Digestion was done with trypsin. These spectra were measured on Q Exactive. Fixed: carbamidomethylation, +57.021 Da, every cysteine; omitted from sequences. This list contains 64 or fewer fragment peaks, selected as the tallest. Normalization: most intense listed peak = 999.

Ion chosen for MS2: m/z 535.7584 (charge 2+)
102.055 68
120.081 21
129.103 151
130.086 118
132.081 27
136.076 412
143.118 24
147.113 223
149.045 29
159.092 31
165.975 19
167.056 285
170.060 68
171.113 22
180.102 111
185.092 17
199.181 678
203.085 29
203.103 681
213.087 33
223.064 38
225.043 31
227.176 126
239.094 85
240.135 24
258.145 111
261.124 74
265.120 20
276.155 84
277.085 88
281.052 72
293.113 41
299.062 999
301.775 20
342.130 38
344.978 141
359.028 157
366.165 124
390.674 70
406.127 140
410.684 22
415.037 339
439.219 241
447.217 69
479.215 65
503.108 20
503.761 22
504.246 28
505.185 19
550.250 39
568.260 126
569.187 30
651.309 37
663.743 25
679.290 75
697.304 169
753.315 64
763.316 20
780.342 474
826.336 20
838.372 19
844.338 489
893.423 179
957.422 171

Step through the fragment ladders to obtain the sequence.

The 2+ precursor at m/z 535.7584 corresponds to a neutral mass of 1069.502 Da.

y ions read from the C-terminal end; the starting point is water plus a proton (19.018):
y1 147.113: +128.095 = K
y2 276.155: +129.042 = E
y3 439.219: +163.064 = Y
y4 568.260: +129.041 = E
y5 697.304: +129.044 = E
y6 844.338: +147.034 = M(+15.99)
y7 957.422: +113.084 = L/I
Remainder from the last y ion to MH+: 113.09 = L/I

The matching peptide is LLM[+15.9949]EEYEK; 1069.500 Da is its calculated mass. The masses do not tell L from I, so that choice is not read from the ladders.

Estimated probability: 0.99
Peak assignments:
102.055  imm(E)
129.103  y1-H2O
130.086  y1-NH3
136.076  imm(Y)
147.113  y1
199.181  a2
227.176  b2
258.145  y2-H2O
276.155  y2
406.127  int. M[+15.9949]EE
439.219  y3
447.217  y7-CH4SO(2+)
479.215  y7(2+)
503.761  parent-CH4SO(2+)
550.250  y4-H2O
568.260  y4
569.187  int. M[+15.9949]EEY
679.290  y5-H2O
697.304  y5
780.342  y6-CH4SO
826.336  y6-H2O
844.338  y6
893.423  y7-CH4SO
957.422  y7